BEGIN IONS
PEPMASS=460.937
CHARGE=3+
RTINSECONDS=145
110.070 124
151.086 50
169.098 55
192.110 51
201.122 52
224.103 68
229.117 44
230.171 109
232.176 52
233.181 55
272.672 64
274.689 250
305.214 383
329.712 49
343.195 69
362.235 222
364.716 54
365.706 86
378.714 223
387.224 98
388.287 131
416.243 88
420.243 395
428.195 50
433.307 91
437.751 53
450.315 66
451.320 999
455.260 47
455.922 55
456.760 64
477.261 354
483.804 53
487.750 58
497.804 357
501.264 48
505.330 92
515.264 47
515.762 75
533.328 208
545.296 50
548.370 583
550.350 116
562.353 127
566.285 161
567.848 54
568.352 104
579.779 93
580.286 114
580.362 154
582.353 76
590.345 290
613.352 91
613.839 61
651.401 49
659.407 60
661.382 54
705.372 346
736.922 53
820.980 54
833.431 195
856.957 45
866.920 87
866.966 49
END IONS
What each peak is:
ion	m/z
y1	451.32
y2	548.37
y2++	274.69
b1	362.24
b2	477.26
b3	590.35
b4	705.37
b5	833.43
y1-H2O	433.31
y3-NH3	659.41
y4-H2O++	387.22
a3	562.35
precursor-NH3+++	455.26
int(DL-CO)	201.12
int(DL)	229.12
cleaved tag	305.21
Sequence: [TMTpro]-GDLDQPK[TMTpro]
Confidence: confident, 98%
Other possibilities: -
PTMs: a TMTpro tag on the N-terminus and a TMTpro tag on K7
Chemical formula: C48[13C]14H103N11[15N]4O19
Calculated monoisotopic mass: 1379.7906 Da
Cleavages seen: 6 of 6
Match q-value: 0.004
Protein match: Vacuolar protein sorting-associated protein 53 homolog (VPS53, Q5VIR6)
Residues: 402-408
Order not shown by the fragments: none

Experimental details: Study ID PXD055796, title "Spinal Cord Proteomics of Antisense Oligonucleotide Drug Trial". The sample material stems from Homo sapiens. Recorded for this sample: run type: fraction series; material: spinal cord tissue; extract: high-pH reversed-phase peptide fraction; fraction: 62. Proteolysis was carried out with trypsin. Instrument and fragmentation method: Orbitrap Astral, HCD.